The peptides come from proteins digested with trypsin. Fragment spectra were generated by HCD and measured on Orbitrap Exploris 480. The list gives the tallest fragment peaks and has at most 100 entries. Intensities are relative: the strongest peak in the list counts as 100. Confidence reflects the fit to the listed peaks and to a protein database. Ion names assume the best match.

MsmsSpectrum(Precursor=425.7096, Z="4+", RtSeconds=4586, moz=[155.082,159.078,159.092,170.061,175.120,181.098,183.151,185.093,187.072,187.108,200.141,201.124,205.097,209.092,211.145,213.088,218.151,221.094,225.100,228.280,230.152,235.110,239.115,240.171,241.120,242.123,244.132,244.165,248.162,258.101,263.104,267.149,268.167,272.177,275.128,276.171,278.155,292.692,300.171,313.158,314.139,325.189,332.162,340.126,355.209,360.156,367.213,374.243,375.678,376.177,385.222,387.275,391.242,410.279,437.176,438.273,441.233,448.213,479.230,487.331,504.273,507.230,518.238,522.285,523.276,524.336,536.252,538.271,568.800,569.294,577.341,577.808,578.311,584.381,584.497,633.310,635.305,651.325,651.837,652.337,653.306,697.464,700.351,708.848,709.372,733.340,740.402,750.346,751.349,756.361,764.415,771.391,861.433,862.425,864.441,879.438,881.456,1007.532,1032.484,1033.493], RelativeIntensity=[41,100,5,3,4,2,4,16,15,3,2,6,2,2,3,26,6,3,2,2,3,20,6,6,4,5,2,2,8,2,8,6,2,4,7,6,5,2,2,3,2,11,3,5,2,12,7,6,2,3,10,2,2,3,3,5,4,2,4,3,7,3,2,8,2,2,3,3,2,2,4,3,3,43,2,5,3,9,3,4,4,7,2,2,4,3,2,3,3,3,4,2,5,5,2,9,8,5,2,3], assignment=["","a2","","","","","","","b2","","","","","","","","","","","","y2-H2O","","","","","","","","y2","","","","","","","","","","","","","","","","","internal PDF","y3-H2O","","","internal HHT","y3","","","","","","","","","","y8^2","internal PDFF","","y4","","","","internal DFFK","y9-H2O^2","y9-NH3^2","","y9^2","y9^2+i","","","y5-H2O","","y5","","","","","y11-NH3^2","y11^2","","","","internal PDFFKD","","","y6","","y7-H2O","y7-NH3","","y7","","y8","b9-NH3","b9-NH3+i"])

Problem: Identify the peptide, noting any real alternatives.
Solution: DAPDFFKDIEHHTK (prob. 99%)

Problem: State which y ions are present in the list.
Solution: y2, y3, y4, y5, y6, y7, y8, y9 and y11.